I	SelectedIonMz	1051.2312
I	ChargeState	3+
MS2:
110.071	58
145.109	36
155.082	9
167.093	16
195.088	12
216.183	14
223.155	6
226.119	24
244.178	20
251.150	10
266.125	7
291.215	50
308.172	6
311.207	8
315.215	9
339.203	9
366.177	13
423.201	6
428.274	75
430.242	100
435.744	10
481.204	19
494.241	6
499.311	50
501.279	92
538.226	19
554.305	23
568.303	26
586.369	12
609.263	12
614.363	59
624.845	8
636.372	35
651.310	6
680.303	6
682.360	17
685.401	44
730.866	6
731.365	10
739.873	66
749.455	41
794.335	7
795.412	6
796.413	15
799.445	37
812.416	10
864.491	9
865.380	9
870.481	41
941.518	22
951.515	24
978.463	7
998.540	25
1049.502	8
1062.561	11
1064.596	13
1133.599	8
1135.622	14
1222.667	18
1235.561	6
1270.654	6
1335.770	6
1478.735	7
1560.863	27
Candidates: {"(itraq4)-VADALANAAGHLDDLPGALSALSDLHAHK(itraq4)": "very high, 99%"}
Calculated mass: 3150.6665 Da
Precursor mass error: +1.7 ppm
Explained intensity: 86%
Bond coverage: 23 of 28
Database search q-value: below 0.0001
Marked peaks: 110.071 immonium H; 145.109 intact tag; 155.082 internal-PG; 167.093 internal-GH-CO; 195.088 internal-GH; 216.183 a1+; 223.155 internal-HL-CO; 226.119 internal-PGA; 244.178 b1+; 251.150 internal-HL; 266.125 internal-AGH; 291.215 y1+; 308.172 internal-GHL; 315.215 b2+; 339.203 internal-LPGA; 366.177 internal-HLD; 423.201 internal-GHLD; 428.274 y2+; 430.242 b3+; 481.204 internal-HLDD; 499.311 y3+; 501.279 b4+; 568.303 b11++; 586.369 a5+; 614.363 b5+; 624.845 b12++; 636.372 y4+; 682.360 b13++; 685.401 b6+; 730.866 b14-H2O++; 731.365 b14-NH3++; 739.873 b14++; 749.455 y5+; 796.413 b15++; 799.445 b7+; 870.481 b8+; 941.518 b9+; 951.515 y7+; 998.540 b10+; 1064.596 y8+; 1222.667 y10+; 1478.735 b14+; 1560.863 y14+

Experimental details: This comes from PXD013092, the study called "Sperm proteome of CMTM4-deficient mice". Sample from Mus musculus. enzyme=trypsin. The measurements were made on Q Exactive.